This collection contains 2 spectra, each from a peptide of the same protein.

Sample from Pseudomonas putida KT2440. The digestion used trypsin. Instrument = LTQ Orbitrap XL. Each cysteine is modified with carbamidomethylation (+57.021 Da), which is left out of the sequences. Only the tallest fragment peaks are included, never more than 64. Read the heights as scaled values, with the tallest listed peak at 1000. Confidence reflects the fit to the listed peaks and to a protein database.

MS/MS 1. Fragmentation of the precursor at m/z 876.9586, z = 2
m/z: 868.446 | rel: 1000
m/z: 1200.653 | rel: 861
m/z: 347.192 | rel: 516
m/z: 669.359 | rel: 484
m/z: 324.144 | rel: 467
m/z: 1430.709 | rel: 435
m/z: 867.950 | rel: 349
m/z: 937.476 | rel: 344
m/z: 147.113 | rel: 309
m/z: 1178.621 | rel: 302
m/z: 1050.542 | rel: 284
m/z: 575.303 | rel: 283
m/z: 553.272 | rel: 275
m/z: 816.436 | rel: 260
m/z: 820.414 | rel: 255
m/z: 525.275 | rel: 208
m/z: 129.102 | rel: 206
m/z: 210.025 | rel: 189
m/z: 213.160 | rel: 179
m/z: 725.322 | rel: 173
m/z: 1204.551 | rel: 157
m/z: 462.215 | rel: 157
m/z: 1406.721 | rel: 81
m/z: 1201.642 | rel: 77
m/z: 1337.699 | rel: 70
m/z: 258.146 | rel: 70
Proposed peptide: LSTNHGDIVLQLDAEK
ID confidence: almost certain
Marked peaks:
- p-17^2+, 868.45
- y11, 1200.65
- y3, 347.19
- y12^2+, 669.36
- p-18^2+, 867.95
- b9, 937.48
- y1, 147.11
- b11, 1178.62
- b10, 1050.54
- y5, 575.30
- b5, 553.27
- y7, 816.44
- y15^2+, 820.41
- a5, 525.28
- y1-18, 129.10
- int(IV), 213.16
- b7, 725.32
- y4, 462.22
- b13, 1406.72
- y12, 1337.70
- y2-18, 258.15

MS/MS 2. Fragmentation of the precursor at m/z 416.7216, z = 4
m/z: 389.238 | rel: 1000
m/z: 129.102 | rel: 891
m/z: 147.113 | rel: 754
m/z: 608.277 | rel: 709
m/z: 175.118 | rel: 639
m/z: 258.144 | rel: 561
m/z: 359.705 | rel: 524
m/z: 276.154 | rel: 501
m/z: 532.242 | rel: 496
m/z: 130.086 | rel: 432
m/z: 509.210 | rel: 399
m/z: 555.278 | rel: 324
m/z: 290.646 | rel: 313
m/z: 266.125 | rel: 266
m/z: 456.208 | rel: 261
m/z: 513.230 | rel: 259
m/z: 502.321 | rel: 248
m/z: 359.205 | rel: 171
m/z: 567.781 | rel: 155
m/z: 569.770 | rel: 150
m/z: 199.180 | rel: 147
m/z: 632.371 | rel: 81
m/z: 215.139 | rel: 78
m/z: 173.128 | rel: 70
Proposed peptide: AGHQDVPKDDVIIEK
ID confidence: almost certain
Marked peaks:
- y3, 389.24
- y1-18, 129.10
- y1, 147.11
- b6, 608.28
- y2-18, 258.14
- y2, 276.15
- b10^2+, 532.24
- y1-17, 130.09
- b5, 509.21
- int(PKDDV), 555.28
- b3, 266.13
- int(PKDD), 456.21
- y4, 502.32

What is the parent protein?
Peptidyl-prolyl cis-trans isomerase (ppiB, Q88IU6).

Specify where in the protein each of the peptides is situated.
LSTNHGDIVLQLDAEK (6-21), AGHQDVPKDDVIIEK (147-161).

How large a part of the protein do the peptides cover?
Covered: 31 of 166 residues = 19%.